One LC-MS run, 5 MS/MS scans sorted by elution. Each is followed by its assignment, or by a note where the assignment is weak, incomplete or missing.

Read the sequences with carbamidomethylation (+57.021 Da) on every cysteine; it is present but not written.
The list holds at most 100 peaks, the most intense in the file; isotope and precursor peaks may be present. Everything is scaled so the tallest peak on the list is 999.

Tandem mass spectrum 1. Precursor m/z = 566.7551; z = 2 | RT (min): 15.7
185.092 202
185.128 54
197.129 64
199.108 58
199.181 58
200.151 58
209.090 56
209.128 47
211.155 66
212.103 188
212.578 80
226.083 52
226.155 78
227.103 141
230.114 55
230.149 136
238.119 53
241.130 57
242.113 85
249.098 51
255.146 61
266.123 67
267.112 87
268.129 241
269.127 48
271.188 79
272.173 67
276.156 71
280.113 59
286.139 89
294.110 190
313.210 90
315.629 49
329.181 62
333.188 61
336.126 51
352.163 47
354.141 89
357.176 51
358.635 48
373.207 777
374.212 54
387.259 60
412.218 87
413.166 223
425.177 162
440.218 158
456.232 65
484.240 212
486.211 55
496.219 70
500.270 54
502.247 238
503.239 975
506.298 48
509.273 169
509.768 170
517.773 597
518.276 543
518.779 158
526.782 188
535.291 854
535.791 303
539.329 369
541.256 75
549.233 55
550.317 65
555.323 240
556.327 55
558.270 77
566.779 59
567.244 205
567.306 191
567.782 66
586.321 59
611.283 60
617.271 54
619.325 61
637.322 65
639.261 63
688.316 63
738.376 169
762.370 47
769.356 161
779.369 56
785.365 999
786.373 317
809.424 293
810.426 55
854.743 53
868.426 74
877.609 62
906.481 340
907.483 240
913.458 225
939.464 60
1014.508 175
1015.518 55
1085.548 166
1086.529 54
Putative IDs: no peptide assigned
Precursor neutral mass: 1131.496 Da

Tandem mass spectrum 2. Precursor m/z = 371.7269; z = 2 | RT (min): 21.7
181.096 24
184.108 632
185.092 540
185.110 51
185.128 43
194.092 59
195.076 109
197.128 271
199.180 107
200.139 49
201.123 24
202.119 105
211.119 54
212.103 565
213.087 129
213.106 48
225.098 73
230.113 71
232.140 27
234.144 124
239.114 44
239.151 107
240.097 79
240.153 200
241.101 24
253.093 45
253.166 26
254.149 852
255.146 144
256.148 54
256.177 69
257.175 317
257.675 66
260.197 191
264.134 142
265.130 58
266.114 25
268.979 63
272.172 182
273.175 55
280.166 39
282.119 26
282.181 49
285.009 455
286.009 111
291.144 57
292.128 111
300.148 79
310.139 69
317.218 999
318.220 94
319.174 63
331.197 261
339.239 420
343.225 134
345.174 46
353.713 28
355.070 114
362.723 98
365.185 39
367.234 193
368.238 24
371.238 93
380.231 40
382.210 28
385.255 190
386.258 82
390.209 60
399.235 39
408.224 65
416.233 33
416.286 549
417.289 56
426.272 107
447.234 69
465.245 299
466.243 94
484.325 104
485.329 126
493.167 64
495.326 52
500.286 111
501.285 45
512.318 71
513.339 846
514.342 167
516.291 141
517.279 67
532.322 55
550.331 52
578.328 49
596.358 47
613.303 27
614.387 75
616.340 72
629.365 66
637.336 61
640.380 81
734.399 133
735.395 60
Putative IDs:
- QTPVGLK | more likely than not, 80%
Precursor neutral mass: 741.439 Da
Explained peaks: y2 = 260.197, y3 = 317.218, y4 = 416.286, y5 = 513.339, y5^2 = 257.175, y6 = 614.387, b2 = 230.113, b2-18 = 212.103, b2-17 = 213.087, b3-17 = 310.139, b4-18 = 408.224, b5-18 = 465.245, b6-18 = 578.328, a2 = 202.119, precursor-18^2 = 362.723, internal-PVG = 254.149, internal-PVGL = 367.234, b2-18 isotope = 213.106, y5^2 isotope = 257.675, y3 isotope = 318.220, internal-PVGL isotope = 368.238, y4 isotope = 417.289, y5 isotope = 514.342

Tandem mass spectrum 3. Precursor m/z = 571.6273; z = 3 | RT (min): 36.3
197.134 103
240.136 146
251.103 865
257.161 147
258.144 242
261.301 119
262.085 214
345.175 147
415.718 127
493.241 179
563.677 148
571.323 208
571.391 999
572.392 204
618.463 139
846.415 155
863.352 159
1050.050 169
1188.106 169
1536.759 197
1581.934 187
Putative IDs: none found
Precursor neutral mass: 1711.860 Da

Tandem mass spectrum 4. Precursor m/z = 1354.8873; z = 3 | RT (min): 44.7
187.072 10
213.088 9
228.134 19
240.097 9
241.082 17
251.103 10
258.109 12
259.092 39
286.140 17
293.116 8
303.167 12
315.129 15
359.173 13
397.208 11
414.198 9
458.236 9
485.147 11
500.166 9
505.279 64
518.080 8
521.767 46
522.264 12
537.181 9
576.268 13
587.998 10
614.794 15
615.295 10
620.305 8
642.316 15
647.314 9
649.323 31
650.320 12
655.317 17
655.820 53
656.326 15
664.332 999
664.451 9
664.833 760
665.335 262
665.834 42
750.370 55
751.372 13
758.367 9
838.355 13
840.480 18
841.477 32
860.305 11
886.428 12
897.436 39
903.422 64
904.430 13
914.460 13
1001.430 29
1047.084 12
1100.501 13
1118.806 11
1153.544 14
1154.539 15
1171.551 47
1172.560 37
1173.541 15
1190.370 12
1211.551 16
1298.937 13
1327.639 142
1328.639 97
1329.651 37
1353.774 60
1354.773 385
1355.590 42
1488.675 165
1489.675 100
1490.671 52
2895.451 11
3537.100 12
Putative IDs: unassigned
Precursor neutral mass: 4061.640 Da

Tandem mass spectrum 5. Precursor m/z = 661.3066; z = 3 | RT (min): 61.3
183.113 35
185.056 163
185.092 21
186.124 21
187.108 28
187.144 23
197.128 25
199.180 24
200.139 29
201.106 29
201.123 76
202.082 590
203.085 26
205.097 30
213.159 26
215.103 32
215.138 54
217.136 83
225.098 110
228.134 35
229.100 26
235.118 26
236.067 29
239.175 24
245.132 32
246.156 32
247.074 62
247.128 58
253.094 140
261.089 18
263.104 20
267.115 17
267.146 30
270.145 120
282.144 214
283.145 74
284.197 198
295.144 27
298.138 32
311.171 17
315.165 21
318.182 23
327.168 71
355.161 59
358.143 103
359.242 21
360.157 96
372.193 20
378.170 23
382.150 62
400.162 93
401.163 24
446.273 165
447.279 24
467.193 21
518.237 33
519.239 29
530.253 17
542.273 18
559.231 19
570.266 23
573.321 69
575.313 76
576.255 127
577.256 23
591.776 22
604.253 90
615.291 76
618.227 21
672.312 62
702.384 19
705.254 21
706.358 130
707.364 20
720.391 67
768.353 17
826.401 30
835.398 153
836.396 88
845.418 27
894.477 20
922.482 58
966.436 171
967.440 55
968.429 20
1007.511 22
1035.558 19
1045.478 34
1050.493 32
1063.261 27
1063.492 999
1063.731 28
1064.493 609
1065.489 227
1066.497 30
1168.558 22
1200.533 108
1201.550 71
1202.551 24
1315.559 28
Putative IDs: no reliable match
Precursor neutral mass: 1980.898 Da

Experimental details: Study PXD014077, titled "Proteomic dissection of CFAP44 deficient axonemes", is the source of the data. The sample material stems from Leishmania mexicana MHOM/GT/2001/U1103. Digestion enzyme: trypsin. The instrument was Q Exactive, and the fragmentation method was HCD.